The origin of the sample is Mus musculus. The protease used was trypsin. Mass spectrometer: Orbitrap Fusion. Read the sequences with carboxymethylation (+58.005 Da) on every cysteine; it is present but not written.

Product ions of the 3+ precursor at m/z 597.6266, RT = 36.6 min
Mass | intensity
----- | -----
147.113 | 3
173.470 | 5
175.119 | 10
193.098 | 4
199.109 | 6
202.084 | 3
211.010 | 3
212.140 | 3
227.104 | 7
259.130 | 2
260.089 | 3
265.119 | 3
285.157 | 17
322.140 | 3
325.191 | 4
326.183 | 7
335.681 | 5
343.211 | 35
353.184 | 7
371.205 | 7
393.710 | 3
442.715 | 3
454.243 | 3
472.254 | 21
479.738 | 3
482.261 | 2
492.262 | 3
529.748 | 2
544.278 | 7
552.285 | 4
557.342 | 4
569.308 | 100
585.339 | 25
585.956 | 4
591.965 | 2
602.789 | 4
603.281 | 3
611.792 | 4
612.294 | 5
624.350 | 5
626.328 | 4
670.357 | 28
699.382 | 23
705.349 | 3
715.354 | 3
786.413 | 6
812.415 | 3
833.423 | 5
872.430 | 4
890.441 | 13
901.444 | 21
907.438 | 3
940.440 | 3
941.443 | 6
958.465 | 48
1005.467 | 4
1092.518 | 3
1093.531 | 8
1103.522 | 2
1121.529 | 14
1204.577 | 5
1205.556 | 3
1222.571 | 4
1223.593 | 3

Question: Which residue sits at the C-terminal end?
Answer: The residue is arginine (R).

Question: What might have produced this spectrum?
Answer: RVDTLNSDGYTPEPAR (99%)

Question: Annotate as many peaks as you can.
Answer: 175.119 (y1), 199.109 (int TP), 202.084 (int NS), 227.104 (int PE), 260.089 (int SDG), 265.119 (int YT), 285.157 (y5²⁺), 322.140 (int GYT), 326.183 (y3-NH3), 335.681 (y6²⁺), 343.211 (y3), 371.205 (b3), 393.710 (b7²⁺), 442.715 (b8-NH3²⁺), 454.243 (b4-H2O), 472.254 (b4), 479.738 (b9²⁺), 552.285 (y5-NH3), 557.342 (a5), 569.308 (y5), 585.339 (b5), 602.789 (b11-H2O²⁺), 603.281 (b11-NH3²⁺), 611.792 (b11²⁺), 612.294 (b11²⁺ iso1), 670.357 (y6), 699.382 (b6), 786.413 (b7), 833.423 (y7), 872.430 (y8-H2O), 890.441 (y8), 901.444 (b8), 941.443 (b9-NH3), 958.465 (b9), 1005.467 (y9), 1093.531 (a10), 1103.522 (b10-H2O), 1121.529 (b10), 1204.577 (b11-H2O), 1205.556 (b11-NH3), 1222.571 (b11)

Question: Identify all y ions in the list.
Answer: y1, y3, y5, y6, y7, y8 and y9.

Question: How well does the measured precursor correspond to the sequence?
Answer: Since the calculated m/z is 597.6271, the error works out to -0.8 ppm.

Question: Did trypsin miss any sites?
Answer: The number of missed sites is 1: after R1.

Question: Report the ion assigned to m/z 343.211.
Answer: The ion y3 accounts for m/z 343.211: the last 3 residues (PAR), charge 1+.